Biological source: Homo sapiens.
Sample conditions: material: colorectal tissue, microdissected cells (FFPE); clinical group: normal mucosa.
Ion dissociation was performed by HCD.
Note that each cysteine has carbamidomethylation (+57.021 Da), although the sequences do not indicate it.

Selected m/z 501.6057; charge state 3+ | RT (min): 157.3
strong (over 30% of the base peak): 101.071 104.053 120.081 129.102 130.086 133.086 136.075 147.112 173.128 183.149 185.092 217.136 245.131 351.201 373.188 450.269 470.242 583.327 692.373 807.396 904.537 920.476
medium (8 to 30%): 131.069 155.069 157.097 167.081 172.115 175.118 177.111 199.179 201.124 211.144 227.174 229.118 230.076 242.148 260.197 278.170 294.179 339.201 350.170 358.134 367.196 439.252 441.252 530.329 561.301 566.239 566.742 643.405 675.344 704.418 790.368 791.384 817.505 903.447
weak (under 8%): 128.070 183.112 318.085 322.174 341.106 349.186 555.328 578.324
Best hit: MLQPLLDNQVGFK, very high
Modifications: none
Molecular formula: C68H111N17O19S
Mass error: -0.7 ppm
From protein: Proteasome subunit beta type-1 (PSMB1, P20618)
Species: Homo sapiens
Residues the ladder does not order: M1-L2
Assigned peaks:
- y1, 147.112
- y2, 294.179
- y3, 351.201
- y4, 450.269
- y5, 578.324
- y6, 692.373
- y7, 807.396
- y8, 920.476
- b2, 245.131
- b3, 373.188
- b4, 470.242
- b5, 583.327
- y1-18, 129.102
- y1-17, 130.086
- y5-17, 561.301
- y6-17, 675.344
- y7-17, 790.368
- y8-17, 903.447
- a2, 217.136
- a5, 555.328
- VG internal, 157.097
- PL-28 internal, 183.149
- LL-28 internal, 199.179
- LD-28 internal, 201.124
- PL internal, 211.144
- LL internal, 227.174
- LD internal, 229.118
- DN internal, 230.076
- LQ internal, 242.148
- LQP internal, 339.201
- DNQ internal, 358.134
- PLLD internal, 439.252
- Imm-Q, 101.071
- Imm-M, 104.053
- Imm-F, 120.081